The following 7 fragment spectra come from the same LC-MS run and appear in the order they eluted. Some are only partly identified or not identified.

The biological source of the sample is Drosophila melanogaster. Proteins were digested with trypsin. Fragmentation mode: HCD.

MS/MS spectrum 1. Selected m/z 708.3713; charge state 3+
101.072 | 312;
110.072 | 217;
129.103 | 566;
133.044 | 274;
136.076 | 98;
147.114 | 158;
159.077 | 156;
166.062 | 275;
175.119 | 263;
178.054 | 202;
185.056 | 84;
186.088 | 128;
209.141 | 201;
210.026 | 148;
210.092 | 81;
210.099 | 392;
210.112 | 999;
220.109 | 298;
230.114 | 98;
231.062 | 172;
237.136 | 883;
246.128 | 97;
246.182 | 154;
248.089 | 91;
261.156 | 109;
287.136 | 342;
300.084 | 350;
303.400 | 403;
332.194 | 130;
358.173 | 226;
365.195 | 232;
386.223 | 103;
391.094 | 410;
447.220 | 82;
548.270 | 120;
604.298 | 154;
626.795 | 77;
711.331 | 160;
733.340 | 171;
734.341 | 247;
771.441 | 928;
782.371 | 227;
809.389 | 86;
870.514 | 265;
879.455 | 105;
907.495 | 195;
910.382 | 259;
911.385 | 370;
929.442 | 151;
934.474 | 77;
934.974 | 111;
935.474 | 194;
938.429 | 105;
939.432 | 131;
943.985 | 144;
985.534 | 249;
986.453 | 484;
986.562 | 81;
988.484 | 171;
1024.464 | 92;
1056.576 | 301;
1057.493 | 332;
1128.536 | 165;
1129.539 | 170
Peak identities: {"y1 +R": 175.119, "y6": 771.441, "y6^2": 386.223, "y7 +V": 870.514, "y8 +D": 985.534, "y9 +A": 1056.576, "y15^2": 879.455, "b2 +VH": 237.136, "b3 +Q": 365.195, "b7": 809.389, "b8 +E": 938.429, "b11^2 +KAD": 626.795, "y16-H2O^2": 934.474, "y16-NH3^2": 934.974, "a2": 209.141, "immonium Q": 101.072, "immonium H": 110.072, "y16-NH3^2 M+1": 935.474, "b8 M+1": 939.432}
Candidates, best first:
- VHQLSDEEKADVPEEIKR picked at isotope +1: 0.99

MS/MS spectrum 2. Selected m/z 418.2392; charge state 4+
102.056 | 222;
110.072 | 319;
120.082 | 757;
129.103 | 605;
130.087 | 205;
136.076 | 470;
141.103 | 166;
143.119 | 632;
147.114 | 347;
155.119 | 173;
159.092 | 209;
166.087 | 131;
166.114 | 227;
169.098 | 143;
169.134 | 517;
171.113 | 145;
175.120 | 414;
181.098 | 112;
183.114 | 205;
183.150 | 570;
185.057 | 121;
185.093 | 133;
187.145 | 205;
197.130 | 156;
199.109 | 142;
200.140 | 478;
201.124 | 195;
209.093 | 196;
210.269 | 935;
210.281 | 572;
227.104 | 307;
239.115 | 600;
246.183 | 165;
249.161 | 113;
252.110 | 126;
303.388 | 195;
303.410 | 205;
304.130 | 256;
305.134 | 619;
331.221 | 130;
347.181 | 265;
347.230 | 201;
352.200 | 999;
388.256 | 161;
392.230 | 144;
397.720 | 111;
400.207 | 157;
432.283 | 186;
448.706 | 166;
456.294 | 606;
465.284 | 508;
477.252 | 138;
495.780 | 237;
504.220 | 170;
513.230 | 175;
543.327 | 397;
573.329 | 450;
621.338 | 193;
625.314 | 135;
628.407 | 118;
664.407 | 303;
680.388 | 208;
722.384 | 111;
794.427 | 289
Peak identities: {"y1 +R": 175.120, "y4 +PAL": 456.294, "y5 +S": 543.327, "y6 +H": 680.388, "y7 +N": 794.427, "y7^2": 397.720, "y9^2 +PV": 495.780, "b2 +TH": 239.115, "b3 +L": 352.200, "b4 +L": 465.284, "immonium H": 110.072}
Candidates, best first:
- THLLVDPVNHSPALR picked at isotope +1: 0.99

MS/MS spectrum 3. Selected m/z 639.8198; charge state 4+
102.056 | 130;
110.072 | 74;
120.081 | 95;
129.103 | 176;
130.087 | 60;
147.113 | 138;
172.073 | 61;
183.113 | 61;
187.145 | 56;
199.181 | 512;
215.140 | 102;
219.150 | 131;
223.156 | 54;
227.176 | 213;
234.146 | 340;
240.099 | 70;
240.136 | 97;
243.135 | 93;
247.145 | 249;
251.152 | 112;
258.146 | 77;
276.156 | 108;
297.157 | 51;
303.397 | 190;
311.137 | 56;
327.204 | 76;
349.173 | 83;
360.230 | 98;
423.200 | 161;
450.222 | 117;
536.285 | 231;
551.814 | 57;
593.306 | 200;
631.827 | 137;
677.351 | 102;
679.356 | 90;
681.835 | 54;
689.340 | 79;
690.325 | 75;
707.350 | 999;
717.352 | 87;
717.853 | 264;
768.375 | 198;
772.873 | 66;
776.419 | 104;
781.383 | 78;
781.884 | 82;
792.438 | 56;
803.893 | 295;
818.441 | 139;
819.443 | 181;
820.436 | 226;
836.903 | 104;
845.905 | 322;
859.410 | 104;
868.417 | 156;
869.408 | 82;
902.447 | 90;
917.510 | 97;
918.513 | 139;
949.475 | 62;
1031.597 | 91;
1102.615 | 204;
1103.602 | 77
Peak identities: {"y1 +K": 147.113, "y2 +S": 234.146, "y3 +D": 349.173, "y4 +T": 450.222, "y6 +NI": 677.351, "y7 +V": 776.419, "y10 +PTK": 1102.615, "y10^2": 551.814, "y11^2 +C[Carbamidomethyl]": 631.827, "y12^2 +D": 689.340, "y13^2 +G": 717.853, "y14^2 +T": 768.375, "y15^2 +A": 803.893, "y16^2 +E": 868.417, "b2 +HL": 251.152, "b4 +GD": 423.200, "b5 +L": 536.285, "b6 +G": 593.306, "b6^2": 297.157, "b7 +N": 707.350, "b8 +I": 820.436, "b9 +E": 949.475, "y1-H2O": 129.103, "y1-NH3": 130.087, "y16-H2O^2": 859.410, "b7-NH3": 690.325, "a2": 223.156, "a7": 679.356, "a8": 792.438, "int GN": 172.073, "int IT-CO": 187.145, "int IT": 215.140, "int IE": 243.135, "int PTK": 327.204, "immonium E": 102.056, "immonium H": 110.072}
Candidates, best first:
- HLGDLGNIEATGDC[Carbamidomethyl]PTKVNITDSK picked at isotope +1: 0.99

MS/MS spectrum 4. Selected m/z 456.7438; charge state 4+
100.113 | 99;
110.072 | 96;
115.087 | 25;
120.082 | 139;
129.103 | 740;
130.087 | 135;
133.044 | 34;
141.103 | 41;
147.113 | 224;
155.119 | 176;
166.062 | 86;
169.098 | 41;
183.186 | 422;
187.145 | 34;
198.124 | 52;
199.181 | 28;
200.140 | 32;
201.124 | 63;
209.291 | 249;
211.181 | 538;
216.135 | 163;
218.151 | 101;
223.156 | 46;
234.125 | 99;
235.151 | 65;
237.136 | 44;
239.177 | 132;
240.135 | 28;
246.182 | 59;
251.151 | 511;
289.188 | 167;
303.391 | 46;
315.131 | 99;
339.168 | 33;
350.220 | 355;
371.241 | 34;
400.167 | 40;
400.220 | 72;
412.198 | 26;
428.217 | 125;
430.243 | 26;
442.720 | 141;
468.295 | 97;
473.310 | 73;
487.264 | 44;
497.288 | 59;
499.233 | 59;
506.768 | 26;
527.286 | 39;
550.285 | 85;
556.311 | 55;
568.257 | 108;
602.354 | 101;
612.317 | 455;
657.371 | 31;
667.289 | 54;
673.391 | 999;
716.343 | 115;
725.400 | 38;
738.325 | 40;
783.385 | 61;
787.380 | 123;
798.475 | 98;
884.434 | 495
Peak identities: {"y1 +K": 147.113, "y2 +A": 218.151, "y3 +A": 289.188, "y6 +D[Dehydrated]GL": 556.311, "y7 +C[Carbamidomethyl]": 716.343, "y8 +A": 787.380, "y9 +P": 884.434, "y9^2": 442.720, "y10^2 +K": 506.768, "y11^2 +S": 550.285, "b2 +LH": 251.151, "b3 +V": 350.220, "b4 +F": 497.288, "b5 +D": 612.317, "b6 +I": 725.400, "y1-H2O": 129.103, "y1-NH3": 130.087, "y2-H2O": 200.140, "y2-NH3": 201.124, "a2": 223.156, "int D[Dehydrated]GLA": 339.168, "int HVFD": 499.233, "immonium H": 110.072, "immonium F": 120.082, "immonium C(cam)": 133.044}
Candidates, best first:
- LHVFDISKPAC[Carbamidomethyl]D[Dehydrated]GLAAK: 0.85

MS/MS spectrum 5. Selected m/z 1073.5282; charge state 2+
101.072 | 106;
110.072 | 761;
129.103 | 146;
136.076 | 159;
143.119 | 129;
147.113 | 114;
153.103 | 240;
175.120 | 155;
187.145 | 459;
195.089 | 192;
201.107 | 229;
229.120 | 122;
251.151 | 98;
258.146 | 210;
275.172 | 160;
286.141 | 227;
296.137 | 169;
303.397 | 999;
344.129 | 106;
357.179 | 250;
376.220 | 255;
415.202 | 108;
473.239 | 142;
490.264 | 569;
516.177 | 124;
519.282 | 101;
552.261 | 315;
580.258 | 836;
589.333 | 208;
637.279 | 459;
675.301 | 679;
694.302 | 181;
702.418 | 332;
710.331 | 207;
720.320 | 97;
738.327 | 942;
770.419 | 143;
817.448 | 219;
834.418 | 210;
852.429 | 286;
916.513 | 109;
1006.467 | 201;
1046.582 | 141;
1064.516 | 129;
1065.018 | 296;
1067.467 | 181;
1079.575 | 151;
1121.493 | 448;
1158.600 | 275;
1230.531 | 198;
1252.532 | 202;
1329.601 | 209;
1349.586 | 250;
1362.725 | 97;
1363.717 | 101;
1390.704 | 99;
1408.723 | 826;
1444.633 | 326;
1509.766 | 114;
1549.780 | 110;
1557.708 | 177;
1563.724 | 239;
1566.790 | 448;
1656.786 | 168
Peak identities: {"y1 +K": 147.113, "y2 +Q": 275.172, "y3 +T": 376.220, "y4 +N": 490.264, "y5 +V": 589.333, "y6 +L": 702.418, "y7 +D": 817.448, "y8 +V": 916.513, "y9 +Y": 1079.575, "y12 +PTM": 1408.723, "y13 +T": 1509.766, "y14 +G": 1566.790, "y15^2 +H": 852.429, "b5": 580.258, "b6 +G": 637.279, "b7 +T": 738.327, "b10 +PTM": 1067.467, "b11 +Y": 1230.531, "b12 +V": 1329.601, "b13 +D": 1444.633, "b14 +L": 1557.708, "b15 +V": 1656.786, "y1-H2O": 129.103, "y2-NH3": 258.146, "y4-NH3": 473.239, "y12-H2O": 1390.704, "b7-H2O": 720.320, "a5": 552.261, "a7": 710.331, "prec-H2O^2": 1064.516, "prec-NH3^2": 1065.018, "int HG": 195.089, "int DL": 229.120, "int IH": 251.151, "int HGT": 296.137, "int GTPT": 357.179, "immonium Q": 101.072, "immonium H": 110.072, "immonium Y": 136.076}
Candidates, best first:
- C[Pyro-carbamidomethyl]SVIHGTPTMYVDLVNTQK: 0.70

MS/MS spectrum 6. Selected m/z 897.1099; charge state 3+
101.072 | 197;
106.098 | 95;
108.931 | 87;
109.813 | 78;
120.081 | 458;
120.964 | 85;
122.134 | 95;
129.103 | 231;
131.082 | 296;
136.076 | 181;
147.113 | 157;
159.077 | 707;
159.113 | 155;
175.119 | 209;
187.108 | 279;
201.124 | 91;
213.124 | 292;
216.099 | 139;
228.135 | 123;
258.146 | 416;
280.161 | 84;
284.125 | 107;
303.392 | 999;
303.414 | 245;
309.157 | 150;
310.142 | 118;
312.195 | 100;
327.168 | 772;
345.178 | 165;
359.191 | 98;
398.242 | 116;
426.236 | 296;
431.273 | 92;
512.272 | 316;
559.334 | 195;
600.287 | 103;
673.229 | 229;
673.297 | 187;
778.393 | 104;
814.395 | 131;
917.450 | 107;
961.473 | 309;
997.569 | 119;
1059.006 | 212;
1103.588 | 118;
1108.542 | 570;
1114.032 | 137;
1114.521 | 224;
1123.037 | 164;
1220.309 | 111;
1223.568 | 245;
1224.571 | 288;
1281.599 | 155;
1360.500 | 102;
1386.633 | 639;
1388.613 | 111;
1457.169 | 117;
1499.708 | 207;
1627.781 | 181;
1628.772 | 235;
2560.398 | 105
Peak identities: {"y1 +R": 175.119, "y3 +KQ": 431.273, "y4 +Q": 559.334, "y8": 961.473, "y9 +F": 1108.542, "y10 +D": 1223.568, "y11 +Y": 1386.633, "y12 +I": 1499.708, "y14 +GA": 1627.781, "y14^2": 814.395, "y19^2": 1059.006, "y20^2 +Q": 1123.037, "b2 +SA": 159.077, "b3 +V": 258.146, "b4 +S": 345.178, "y20-H2O^2": 1114.032, "y20-NH3^2": 1114.521, "b4-H2O": 327.168, "b5-H2O": 426.236, "a2": 131.082, "int VS-CO": 159.113, "int VS": 187.108, "int SL": 201.124, "int QS": 216.099, "int VQ": 228.135, "int SSLA": 359.191, "immonium Q": 101.072, "immonium F": 120.081, "immonium Y": 136.076, "y10 M+1": 1224.571, "y14 M+1": 1628.772}
Candidates, best first:
- SAVSVQSSLAMGAIYDFGSEEQKQR picked at isotope +1: 0.99

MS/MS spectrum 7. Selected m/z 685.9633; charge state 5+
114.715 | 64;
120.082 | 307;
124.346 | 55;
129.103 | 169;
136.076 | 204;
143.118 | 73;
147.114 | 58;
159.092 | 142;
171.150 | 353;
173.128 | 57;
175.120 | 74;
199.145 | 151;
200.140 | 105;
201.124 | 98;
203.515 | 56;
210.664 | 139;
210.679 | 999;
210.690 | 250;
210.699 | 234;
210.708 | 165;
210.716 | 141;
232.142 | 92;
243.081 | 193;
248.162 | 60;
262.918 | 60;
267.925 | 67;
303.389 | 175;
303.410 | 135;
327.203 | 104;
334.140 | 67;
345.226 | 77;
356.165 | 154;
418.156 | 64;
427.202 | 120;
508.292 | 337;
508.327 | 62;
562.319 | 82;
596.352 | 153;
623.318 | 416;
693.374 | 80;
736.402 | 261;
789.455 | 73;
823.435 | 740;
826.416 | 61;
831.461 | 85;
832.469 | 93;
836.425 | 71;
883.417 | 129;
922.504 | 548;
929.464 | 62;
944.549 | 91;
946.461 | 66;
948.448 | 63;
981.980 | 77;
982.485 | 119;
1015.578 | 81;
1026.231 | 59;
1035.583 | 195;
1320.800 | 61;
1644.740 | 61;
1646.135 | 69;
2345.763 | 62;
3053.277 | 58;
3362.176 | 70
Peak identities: {"y1 +R": 175.120, "y3 +GI": 345.226, "y4 +Y": 508.292, "y5 +D": 623.318, "y6 +L": 736.402, "y7 +S": 823.435, "y8 +V": 922.504, "y9 +L": 1035.583, "y15^2": 831.461, "b2 +VV": 199.145, "b17^2": 946.461, "b18^2 +A": 981.980, "a2": 171.150, "immonium Y": 136.076, "b18^2 M+1": 982.485}
Candidates, best first:
- VVPAKDLAVHC[Carbamidomethyl]HDTYGQALSNILVSLDYGIR picked at isotope +1: 0.85